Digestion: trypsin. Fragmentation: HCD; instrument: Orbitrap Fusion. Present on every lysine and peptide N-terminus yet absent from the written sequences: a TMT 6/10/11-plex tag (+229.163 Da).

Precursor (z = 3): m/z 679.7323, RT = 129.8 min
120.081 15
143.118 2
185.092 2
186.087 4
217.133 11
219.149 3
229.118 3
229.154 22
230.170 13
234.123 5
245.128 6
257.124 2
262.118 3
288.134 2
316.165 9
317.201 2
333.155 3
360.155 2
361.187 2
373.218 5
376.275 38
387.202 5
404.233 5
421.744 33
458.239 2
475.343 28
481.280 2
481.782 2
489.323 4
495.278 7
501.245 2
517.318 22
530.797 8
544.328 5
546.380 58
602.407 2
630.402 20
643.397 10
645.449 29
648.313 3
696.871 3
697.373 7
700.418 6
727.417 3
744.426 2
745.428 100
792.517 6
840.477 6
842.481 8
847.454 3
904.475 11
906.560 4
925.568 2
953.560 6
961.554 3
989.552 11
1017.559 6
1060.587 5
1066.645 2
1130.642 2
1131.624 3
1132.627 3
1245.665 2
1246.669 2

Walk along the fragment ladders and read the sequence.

The precursor at m/z 679.7323 with charge 3+ has a neutral mass of 2036.175 Da.

Series: y; read from: C-terminus; start: water plus a proton (19.018):
y1 376.275: +357.257 = K(+229.16)
y2 475.343: +99.068 = V
y3 546.380: +71.037 = A
y4 645.449: +99.069 = V
y5 792.517: +147.068 = F
y6 906.560: +114.043 = N
Between the last y ion and the whole peptide (MH+): 1130.62 = a gap that this step does not resolve

b ions read from the N-terminal end; the starting point is a proton (1.007):
b1 317.201: +316.194 = S with the terminal +229.16
b2 404.233: +87.032 = S
b3 517.318: +113.085 = L/I
b4 630.402: +113.084 = L/I
b5 745.428: +115.026 = D
b6 842.481: +97.053 = P
b7 989.552: +147.071 = F
b8 1060.587: +71.035 = A
b9 1131.624: +71.037 = A
b10 1245.665: +114.041 = N

Peptide: SSLIDPFAANFVAVK | calculated mass: 2036.171 Da. The ladders do not distinguish L from I.

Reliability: 0.99
Explained peaks: b5 = 745.428 | y3 = 546.380 | y1 = 376.275 | y4 = 645.449 | y2 = 475.343 | b3 = 517.318 | b4 = 630.402 | F immonium = 120.081 | whole tag = 230.170 | b7 = 989.552 | internal-PF-CO = 217.133 | internal-PFA = 316.165 | b6 = 842.481 | internal-PF = 245.128 | y5 = 792.517 | b2 = 404.233 | internal-NF-CO = 234.123 | b8 = 1060.587 | internal-PFAA = 387.202 | internal-AN = 186.087 | a3 = 489.323 | y6 = 906.560 | b5-H2O = 727.417 | internal-NF = 262.118 | b9 iso1 = 1132.627 | internal-ID = 229.118 | a7 = 961.554 | b9 = 1131.624 | internal-ANF = 333.155 | internal-PFAANF = 648.313 | b1 = 317.201 | b10 iso1 = 1246.669 | internal-AAN = 257.124 | a4 = 602.407 | internal-DPF = 360.155 | internal-NFV = 361.187 | internal-PFAAN = 501.245 | b10 = 1245.665